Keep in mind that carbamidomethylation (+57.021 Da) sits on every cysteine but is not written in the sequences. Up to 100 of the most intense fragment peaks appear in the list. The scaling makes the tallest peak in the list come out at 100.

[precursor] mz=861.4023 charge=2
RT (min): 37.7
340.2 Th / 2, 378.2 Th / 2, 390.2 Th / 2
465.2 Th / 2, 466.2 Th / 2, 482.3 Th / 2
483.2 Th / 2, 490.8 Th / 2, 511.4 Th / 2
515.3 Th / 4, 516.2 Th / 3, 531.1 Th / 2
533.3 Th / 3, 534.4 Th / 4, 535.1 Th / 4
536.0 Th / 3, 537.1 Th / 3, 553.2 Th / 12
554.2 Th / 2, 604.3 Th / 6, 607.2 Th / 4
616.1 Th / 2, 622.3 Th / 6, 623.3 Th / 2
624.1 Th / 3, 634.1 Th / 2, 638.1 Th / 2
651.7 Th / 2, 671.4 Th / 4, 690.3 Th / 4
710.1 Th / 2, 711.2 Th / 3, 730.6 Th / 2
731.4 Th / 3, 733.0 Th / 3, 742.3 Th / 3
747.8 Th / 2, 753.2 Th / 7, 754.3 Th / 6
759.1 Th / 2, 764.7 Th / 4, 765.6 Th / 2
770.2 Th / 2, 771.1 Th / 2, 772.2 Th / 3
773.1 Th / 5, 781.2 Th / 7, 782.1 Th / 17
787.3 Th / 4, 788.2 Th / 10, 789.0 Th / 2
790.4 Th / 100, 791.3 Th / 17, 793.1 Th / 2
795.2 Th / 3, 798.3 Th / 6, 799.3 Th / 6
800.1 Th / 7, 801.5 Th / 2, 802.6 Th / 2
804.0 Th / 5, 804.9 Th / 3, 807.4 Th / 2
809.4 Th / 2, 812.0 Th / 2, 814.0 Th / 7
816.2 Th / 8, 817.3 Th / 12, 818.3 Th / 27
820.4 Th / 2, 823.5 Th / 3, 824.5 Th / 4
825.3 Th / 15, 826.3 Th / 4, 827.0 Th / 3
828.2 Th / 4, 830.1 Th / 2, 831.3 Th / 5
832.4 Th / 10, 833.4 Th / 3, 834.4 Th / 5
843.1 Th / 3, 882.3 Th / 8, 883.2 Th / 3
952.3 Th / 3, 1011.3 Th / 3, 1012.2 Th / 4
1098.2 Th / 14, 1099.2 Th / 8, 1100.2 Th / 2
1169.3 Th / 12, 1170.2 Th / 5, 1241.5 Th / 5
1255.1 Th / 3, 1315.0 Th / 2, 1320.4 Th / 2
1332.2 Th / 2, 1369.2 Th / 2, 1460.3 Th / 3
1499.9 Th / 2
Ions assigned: 390.2 [y3]; 753.2 [y6]; 882.3 [y7]; 1011.3 [y8]; 1098.2 [y9]; 790.4 [y14(2+)]; 482.3 [b5]; 624.1 [b7]; 711.2 [b8]; 465.2 [b5-17]; 607.2 [b7-17]; 952.3 [b10-17]; 553.2 [y4 or b6]; 1169.3 [y10 or b12]; 883.2 [y7 iso1]; 1099.2 [y9 iso1]
Peptide matches:
1. AAPNQAASEESLYQSR	almost certain
Mods: none
Formula: C71H112N22O28
Mass error: -6.7 ppm
Explained intensity: 35%
Protein match: Membrane fusion protein (MFP) family protein (PP_0166, Q88RG4)
Residues: 158-173
Organism: Pseudomonas putida
Precursor neutral mass: 1720.790 Da
Order not fixed by the main ion series: P3-Q5, S11-Y13, Q14-R16

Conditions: This sample is of Pseudomonas putida KT2440 origin. Sample conditions: strain: KT2440; material: PHA granules; medium: M63 nitrogen-limited minimal medium with 15 mM sodium octanoate; time: 24 hours; extract: glycerol gradient granule isolation. Digestion protease: trypsin. Tandem mass spectra were obtained on LTQ Orbitrap Velos by means of CID fragmentation. Fragment tolerance: 0.5 m/z.